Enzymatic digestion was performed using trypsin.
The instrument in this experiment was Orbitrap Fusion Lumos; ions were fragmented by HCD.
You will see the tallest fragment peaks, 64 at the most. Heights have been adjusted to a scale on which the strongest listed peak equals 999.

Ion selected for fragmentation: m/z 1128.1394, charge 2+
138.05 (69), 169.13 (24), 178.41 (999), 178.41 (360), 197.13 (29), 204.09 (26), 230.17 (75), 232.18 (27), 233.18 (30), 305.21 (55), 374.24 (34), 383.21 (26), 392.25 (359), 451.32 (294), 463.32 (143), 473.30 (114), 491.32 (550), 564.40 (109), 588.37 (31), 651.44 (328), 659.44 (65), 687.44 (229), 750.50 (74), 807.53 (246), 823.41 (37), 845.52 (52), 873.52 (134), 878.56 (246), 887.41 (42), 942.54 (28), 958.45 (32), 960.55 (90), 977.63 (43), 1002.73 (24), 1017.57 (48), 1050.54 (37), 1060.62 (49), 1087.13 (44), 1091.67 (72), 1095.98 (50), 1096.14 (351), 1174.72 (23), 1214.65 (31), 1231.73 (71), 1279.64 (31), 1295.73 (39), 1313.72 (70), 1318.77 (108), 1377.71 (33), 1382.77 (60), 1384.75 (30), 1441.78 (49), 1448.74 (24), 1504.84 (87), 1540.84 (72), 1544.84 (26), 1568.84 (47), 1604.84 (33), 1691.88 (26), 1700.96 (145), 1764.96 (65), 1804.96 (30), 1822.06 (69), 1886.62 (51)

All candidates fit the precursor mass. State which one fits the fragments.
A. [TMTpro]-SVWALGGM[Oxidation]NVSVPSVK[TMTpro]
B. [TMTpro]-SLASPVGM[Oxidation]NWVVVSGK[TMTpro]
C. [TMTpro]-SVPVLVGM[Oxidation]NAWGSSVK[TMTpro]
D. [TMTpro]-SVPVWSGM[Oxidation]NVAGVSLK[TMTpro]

Candidate D.

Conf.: very strong, 99%
What each peak is: int(VP-CO) = 169.13; int(VP) = 197.13; intact tag = 305.21; int(PVW) = 383.21; b1 = 392.25; y1 = 451.32; a2 = 463.32; b2-H2O = 473.30; b2 = 491.32; y2 = 564.40; b3 = 588.37; y3 = 651.44; a4 = 659.44; b4 = 687.44; y4 = 750.50; y5 = 807.53; a5 = 845.52; b5 = 873.52; y6 = 878.56; b6-H2O = 942.54; b6 = 960.55; y7 = 977.63; b7 = 1017.57; y8 = 1091.67; p-CH4SO++ = 1096.14; y9-CH4SO = 1174.72; b9-CH4SO = 1214.65; y10-CH4SO = 1231.73; y10 = 1295.73; b10-CH4SO = 1313.72; y11-CH4SO = 1318.77; b10 = 1377.71; y11 = 1382.77; b11-CH4SO = 1384.75; b12-CH4SO = 1441.78; b11 = 1448.74; y12-CH4SO = 1504.84; b13-CH4SO = 1540.84; y12 = 1568.84; b13 = 1604.84; b14 = 1691.88; y14-CH4SO = 1700.96; y14 = 1764.96; b15 = 1804.96